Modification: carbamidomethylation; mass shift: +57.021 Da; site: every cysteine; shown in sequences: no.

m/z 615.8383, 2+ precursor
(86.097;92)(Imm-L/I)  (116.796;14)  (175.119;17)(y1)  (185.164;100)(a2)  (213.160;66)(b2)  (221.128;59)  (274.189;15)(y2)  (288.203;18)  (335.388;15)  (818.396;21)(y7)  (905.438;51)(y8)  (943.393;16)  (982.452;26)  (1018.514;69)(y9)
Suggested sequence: LVLSDQAETVR
Reliability: 99%
PTMs: none
Molecular formula: C52H91N15O19
Cleavages seen: 5 of 10
Neutral mass: 1229.662 Da
Residues the ladder does not order: L1-V2, D5-T9

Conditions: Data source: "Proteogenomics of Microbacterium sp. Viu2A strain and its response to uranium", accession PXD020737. This one is from Microbacterium sp. The sample: strain: Viu2A. Enzymatic digestion was performed using trypsin. MS/MS acquired on Q Exactive HF.